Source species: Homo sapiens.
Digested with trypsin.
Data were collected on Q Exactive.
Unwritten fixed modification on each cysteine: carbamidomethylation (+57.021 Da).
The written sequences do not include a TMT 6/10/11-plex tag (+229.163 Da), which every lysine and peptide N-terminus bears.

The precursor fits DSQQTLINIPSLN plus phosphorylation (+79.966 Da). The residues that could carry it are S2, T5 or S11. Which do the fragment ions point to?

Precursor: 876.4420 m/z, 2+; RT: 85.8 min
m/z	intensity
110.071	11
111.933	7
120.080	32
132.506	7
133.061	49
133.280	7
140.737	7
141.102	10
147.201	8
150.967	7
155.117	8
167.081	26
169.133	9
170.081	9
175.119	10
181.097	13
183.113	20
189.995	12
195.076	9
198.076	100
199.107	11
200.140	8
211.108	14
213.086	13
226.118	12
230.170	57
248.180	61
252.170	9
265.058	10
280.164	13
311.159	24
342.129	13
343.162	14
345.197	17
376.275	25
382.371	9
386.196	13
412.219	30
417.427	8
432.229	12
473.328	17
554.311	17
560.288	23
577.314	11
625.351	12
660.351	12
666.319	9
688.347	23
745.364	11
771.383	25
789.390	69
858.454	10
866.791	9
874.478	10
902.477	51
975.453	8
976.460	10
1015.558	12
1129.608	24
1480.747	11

There is a fit between b5 at 789.390, b6 at 902.477 and b8 at 1129.608 and S11, and none between b5 at 789.390, b6 at 902.477 and b8 at 1129.608 and T5. Checked against b5 at 789.390, b6 at 902.477 and b8 at 1129.608: S11 fits, no fit for S2. With the modification at S11, the peptide reads DSQQTLINIPS(ph)LN.

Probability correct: 0.99
Fragment annotation: y1 = 133.06; intact tag = 230.17; b1 = 345.20; y4-H3PO4 = 412.22; b2 = 432.23; b3 = 560.29; a4 = 660.35; b4 = 688.35; b5-H2O = 771.38; b5 = 789.39; a6 = 874.48; b6 = 902.48; b7 = 1015.56; b8 = 1129.61